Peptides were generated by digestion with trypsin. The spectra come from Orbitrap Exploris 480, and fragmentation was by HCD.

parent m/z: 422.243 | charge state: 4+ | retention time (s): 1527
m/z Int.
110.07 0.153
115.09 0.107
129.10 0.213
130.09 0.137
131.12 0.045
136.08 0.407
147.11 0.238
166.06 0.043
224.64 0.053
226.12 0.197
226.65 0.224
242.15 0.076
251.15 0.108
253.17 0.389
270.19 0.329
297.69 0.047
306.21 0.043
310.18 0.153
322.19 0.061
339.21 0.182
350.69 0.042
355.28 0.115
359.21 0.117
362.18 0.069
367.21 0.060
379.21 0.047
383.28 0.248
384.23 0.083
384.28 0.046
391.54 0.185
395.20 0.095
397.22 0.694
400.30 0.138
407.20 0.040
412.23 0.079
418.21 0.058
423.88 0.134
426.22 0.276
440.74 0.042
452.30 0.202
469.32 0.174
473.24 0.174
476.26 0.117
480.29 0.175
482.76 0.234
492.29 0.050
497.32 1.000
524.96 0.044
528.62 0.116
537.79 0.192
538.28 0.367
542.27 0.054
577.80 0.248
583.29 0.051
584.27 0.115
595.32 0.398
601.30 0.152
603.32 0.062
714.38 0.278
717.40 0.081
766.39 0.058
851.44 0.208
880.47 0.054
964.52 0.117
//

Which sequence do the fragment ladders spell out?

The precursor at m/z 422.243, charge 4+, has a neutral mass of 1684.943 Da.

The y series goes from the C-terminus, and its starting value is water plus a proton (19.018):
y1 147.11: +128.09 = K
y2 310.18: +163.07 = Y
y3 473.24: +163.06 = Y
y4 601.30: +128.06 = Q
y5 714.38: +113.08 = L/I
y6 851.44: +137.06 = H
y7 964.52: +113.08 = L/I
End of the y ladder to MH+: 721.43 = a gap, not read here

b-ion ladder, read starting at the N-terminus, from a single proton (1.007):
b2 270.19: +269.18 = a gap, perhaps L/I + R
b3 383.28: +113.09 = L/I
b4 497.32: +114.04 = N

Joining the ladders at b 497.32 and y 964.52: 225.12 = a gap, perhaps P + Q

Together the steps give [269.18 Da]LN[225.12 Da]LHLQYYK, with each open stretch written as its mass. L = Leu or Ile.

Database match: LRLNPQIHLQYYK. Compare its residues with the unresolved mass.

269.18: LR, 269.185 by calculation
225.12: PQ, 225.111 by calculation
The peptide's calculated mass is 1684.941 Da.

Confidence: very strong
Ion assignments:
imm(H)	110.07
y1-H2O	129.10
y1-NH3	130.09
imm(Y)	136.08
y1	147.11
int. PQ	226.12
int. QI	242.15
int. IH	251.15
b2-NH3	253.17
b2	270.19
b5++	297.69
y2	310.18
a3	355.28
int. QIH	379.21
b3	383.28
y9+++	397.22
y6++	426.22
a4	469.32
y3	473.24
int. PQIH	476.26
b4-NH3	480.29
y7++	482.76
b4	497.32
y12+++	524.96
y8-NH3++	538.28
int. HLQY	542.27
y4-H2O	583.29
y4-NH3	584.27
y9++	595.32
y4	601.30
y5	714.38
int. PQIHLQ	717.40
y6	851.44
y7	964.52